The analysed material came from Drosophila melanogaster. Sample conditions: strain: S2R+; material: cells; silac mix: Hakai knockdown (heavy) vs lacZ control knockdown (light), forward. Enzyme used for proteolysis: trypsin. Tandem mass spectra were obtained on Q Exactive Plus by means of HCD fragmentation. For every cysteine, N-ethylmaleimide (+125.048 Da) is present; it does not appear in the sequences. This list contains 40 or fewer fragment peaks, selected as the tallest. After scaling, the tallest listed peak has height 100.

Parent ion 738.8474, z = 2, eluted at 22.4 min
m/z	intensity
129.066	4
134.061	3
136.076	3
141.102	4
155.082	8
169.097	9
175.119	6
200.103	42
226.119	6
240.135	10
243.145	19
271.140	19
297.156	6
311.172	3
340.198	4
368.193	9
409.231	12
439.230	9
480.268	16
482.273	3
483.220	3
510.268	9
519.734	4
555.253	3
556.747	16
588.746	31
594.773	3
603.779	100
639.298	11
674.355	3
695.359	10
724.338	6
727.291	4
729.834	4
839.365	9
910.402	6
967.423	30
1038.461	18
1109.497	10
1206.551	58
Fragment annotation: b2 at 129.066, internal-AP-CO at 141.102, internal-AP at 169.097, y1 at 175.119, b3 at 200.103, internal-AAP at 240.135, a4 at 243.145, b4 at 271.140, internal-GAAP at 297.156, internal-AAPA at 311.172, a5 at 340.198, b5 at 368.193, y3 at 409.231, b6 at 439.230, y4 at 480.268, a7 at 482.273, internal-PAAGAD at 483.220, b7 at 510.268, y10(2+) at 519.734, y11(2+) at 555.253, y12-H2O(2+) at 594.773, y12(2+) at 603.779, y13(2+) at 639.298, y6 at 724.338, p-H2O(2+) at 729.834, y7 at 839.365, y8 at 910.402, y9 at 967.423, y10 at 1038.461, y11 at 1109.497, y12 at 1206.551
Likeliest peptide: AGAAPAAGADEDAPHR
Assignment confidence: 0.99
Modified residues: none; Theoretical neutral mass: 1475.6753 Da; Precursor error: +3.3 ppm; Backbone bonds with an ion: 12 of 15; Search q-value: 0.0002; Species: Drosophila melanogaster; Precursor neutral mass: 1475.680 Da